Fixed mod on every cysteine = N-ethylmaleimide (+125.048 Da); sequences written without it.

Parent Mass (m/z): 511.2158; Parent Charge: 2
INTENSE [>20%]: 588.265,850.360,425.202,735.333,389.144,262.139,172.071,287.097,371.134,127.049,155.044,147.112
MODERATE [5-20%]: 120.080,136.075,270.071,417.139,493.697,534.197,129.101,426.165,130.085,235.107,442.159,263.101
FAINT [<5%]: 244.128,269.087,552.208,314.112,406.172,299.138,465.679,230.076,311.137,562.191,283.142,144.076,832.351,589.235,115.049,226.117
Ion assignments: 588.265 is y_4; 850.360 is y_6; 425.202 is y_3; 735.333 is y_5; 262.139 is y_2; 172.071 is b_2; 287.097 is b_3; 155.044 is b_2-NH3; 147.112 is y_1; 120.080 is imm(F); 136.075 is imm(Y); 270.071 is b_3-NH3; 417.139 is b_4-NH3; 129.101 is y_1-H2O; 426.165 is int(DFY); 130.085 is y_1-NH3; 235.107 is int(DF-CO); 442.159 is int(YYD); 263.101 is int(DF); 244.128 is y_2-H2O; 269.087 is b_3-H2O; 230.076 is int(ND); 311.137 is int(FY); 283.142 is int(FY-CO); 144.076 is a_2; 832.351 is y_6-H2O
Ranking:
- GNDFYYDK, probability 0.99
Theoretical neutral mass: 1020.4189 Da | Explained intensity: 79% | Bonds covered: 6 of 7 | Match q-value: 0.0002 | Order not shown by the fragments: G1-N2

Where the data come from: The study covers Yarrowia lipolytica and Rhodotorula toruloides. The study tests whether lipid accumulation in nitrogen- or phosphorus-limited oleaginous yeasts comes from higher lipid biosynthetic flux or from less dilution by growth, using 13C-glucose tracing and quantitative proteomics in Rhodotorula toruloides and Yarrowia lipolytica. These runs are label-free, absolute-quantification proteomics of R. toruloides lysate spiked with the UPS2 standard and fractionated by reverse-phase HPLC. Experimental condition: strain: IFO0880; material: cells; method: label-free data-dependent acquisition, Orbitrap Fusion Lumos. Digestion of the proteins employed trypsin. Peptides were fragmented with HCD.